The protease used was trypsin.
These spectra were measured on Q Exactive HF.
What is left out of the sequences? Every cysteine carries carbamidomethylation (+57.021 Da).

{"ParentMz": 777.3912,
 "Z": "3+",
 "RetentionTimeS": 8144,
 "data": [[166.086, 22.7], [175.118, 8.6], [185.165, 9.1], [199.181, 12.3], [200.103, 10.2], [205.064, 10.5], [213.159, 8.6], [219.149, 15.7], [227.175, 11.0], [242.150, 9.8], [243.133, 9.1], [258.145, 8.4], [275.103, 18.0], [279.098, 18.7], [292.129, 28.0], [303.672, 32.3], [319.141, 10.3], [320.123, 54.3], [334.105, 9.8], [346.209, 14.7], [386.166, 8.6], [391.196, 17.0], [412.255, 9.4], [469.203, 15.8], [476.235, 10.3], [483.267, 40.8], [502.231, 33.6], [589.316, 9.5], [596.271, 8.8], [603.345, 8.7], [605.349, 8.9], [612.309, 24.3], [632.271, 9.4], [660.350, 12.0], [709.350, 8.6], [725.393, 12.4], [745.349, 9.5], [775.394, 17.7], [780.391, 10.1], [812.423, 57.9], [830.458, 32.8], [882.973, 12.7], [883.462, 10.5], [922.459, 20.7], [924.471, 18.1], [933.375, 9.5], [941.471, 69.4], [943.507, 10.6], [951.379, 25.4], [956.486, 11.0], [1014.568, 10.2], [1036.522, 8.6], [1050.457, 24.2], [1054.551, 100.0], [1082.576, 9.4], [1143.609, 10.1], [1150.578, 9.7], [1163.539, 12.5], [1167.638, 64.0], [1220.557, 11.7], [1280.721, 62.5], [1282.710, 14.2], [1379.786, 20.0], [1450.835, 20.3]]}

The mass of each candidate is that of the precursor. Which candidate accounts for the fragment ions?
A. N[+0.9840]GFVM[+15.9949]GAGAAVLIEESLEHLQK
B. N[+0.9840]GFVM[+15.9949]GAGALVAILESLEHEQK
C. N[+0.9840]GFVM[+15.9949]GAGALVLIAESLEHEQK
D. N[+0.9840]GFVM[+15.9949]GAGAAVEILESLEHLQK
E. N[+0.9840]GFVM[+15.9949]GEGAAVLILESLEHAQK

E fits best.

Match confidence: 0.95
Explained peaks:
346.209  y3+
483.267  y4+
612.309  y5+
725.393  y6+
812.423  y7+
941.471  y8+
1054.551  y9+
1167.638  y10+
1280.721  y11+
1379.786  y12+
1450.835  y13+
882.973  y17++
956.486  y18++
320.123  b3+
951.379  b10+
1050.457  b11+
1163.539  b12+
258.145  y2-NH3+
502.231  b5-CH4SO+
933.375  b10-H2O+
292.129  a3+
185.165  internal VL-CO
199.181  internal LI-CO
200.103  internal AQ
205.064  internal M[+15.9949]G
213.159  internal VL
227.175  internal LI
242.150  internal AAV
243.133  internal LE
334.105  internal M[+15.9949]GE